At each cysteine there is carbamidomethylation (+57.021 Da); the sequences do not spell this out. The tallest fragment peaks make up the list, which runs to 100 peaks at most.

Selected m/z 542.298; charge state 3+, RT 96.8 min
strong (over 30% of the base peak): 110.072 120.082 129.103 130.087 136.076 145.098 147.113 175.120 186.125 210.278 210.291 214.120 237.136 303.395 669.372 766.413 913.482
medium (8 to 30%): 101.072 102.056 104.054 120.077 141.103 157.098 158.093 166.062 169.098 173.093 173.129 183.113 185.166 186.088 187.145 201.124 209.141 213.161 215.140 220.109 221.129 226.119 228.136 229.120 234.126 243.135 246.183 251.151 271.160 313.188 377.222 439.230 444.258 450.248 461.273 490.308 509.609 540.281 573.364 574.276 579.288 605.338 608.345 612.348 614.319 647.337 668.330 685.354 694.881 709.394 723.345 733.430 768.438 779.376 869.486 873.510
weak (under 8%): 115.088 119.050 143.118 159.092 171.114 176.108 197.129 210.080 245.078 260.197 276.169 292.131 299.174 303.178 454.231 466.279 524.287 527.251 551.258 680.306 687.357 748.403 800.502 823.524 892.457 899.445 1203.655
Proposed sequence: VHGQIDELKDIMVK (99%)
Modifications: none
Calculated mass: 1623.8654 Da
Measured neutral mass: 1623.872 Da
Residues the ladder does not order: V1-H2, G3-E7
Marked peaks: y_1-18 129.103 | y_1 147.113 | Imm-H 110.072 | b_2 237.136 | y_1-17 130.087 | Imm-M 104.054 | y_6 733.430 | a_2 209.141 | Imm-E 102.056 | Imm-Q 101.072 | y_5 605.338 | y_2 246.183 | b_7 779.376 | y_4 490.308 | y_3 377.222 | y_12^2 694.881 | b_8 892.457

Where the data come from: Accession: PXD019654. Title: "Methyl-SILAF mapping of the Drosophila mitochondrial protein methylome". Sample species: Drosophila melanogaster. Proteins were digested with trypsin. The spectra were recorded with HCD fragmentation.